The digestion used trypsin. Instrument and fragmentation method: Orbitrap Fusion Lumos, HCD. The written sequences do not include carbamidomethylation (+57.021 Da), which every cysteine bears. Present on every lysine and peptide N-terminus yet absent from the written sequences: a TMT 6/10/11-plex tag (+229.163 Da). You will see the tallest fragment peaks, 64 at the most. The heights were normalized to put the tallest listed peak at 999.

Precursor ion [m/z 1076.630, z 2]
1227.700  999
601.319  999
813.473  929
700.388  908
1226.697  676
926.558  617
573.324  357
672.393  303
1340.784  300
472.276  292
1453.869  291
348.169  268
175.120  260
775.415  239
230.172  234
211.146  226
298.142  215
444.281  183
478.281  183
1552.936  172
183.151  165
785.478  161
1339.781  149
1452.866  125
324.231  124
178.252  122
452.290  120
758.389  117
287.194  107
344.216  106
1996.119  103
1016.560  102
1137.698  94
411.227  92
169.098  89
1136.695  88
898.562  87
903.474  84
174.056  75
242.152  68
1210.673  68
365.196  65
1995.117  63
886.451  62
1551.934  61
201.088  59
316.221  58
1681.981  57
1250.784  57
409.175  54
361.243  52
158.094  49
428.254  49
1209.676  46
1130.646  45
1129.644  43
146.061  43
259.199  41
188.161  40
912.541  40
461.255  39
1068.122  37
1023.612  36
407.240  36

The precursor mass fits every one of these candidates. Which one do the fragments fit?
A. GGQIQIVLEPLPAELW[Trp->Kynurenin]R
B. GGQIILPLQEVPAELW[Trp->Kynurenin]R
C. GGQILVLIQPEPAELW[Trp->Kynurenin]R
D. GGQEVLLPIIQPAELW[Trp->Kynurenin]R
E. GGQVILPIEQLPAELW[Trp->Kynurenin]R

GGQEVLLPIIQPAELW[Trp->Kynurenin]R, listed as D. Matched b and y ions by option: 7 for A, 7 for B, 7 for C, 20 for D and 9 for E.

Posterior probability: 90%
Peak annotations: 175.120: y1; 365.196: y2; 478.281: y3; 775.415: y6; 903.474: y7; 1016.560: y8; 1129.644: y9; 1226.697: y10; 1339.781: y11; 1452.866: y12; 1551.934: y13; 287.194: b1; 344.216: b2; 472.276: b3; 601.319: b4; 700.388: b5; 813.473: b6; 926.558: b7; 1023.612: b8; 1136.695: b9; 158.094: y1-NH3; 348.169: y2-NH3; 461.255: y3-NH3; 758.389: y6-NH3; 886.451: y7-NH3; 1209.676: y10-NH3; 259.199: a1; 316.221: a2; 444.281: a3; 573.324: a4; 672.393: a5; 785.478: a6; 898.562: a7; 1068.122: prec-NH3(2+); 169.098: internal-PA; 183.151: internal-LP-CO; 201.088: internal-AE; 211.146: internal-LP; 242.152: internal-IQ; 298.142: internal-PAE; 324.231: internal-LLP; 411.227: internal-PAEL; 452.290: internal-PIIQ; 230.172: intact tag; 1130.646: y9 isotope; 1137.698: b9 isotope; 1210.673: y10-NH3 isotope; 1227.700: y10 isotope